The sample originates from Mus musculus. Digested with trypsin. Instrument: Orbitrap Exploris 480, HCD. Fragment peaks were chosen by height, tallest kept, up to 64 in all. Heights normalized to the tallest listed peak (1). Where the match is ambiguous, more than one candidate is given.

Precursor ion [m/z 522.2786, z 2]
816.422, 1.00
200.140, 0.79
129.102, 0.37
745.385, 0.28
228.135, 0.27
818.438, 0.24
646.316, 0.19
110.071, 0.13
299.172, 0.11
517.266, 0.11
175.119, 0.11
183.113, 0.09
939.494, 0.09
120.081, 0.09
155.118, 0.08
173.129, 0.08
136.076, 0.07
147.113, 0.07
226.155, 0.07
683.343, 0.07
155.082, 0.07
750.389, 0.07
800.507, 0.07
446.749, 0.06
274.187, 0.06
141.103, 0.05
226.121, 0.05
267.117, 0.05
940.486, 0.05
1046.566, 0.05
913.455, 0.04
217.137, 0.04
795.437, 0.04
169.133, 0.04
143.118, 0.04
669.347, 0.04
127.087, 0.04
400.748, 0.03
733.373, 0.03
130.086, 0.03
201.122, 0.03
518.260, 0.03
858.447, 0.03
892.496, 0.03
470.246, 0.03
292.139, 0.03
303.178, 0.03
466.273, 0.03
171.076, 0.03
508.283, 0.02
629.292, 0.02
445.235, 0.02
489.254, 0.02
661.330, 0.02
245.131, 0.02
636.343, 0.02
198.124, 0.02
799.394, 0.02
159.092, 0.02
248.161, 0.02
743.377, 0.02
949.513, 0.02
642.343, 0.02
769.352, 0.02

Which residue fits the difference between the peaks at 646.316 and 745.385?
The residue mass of valine (V) is 99.068, which matches the gap of 99.069.

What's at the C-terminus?
Arginine, R.

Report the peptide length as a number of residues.
Residues: 9.

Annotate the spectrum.
175.119 y1
200.140 a2
228.135 b2
274.187 y2
299.172 b3
629.292 y5-17
646.316 y5
745.385 y6
799.394 y7-17
816.422 y7

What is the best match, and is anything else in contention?
NIAVENEVR (0.99)

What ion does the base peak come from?
m/z: 816.422 | Ion: y7 | Description: the last 7 residues (AVENEVR), charge 1+

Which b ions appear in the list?
b2 and b3.

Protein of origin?
Ashwin (Q922M7), residues 35 to 43.

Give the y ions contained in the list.
y1, y2, y5, y6 and y7.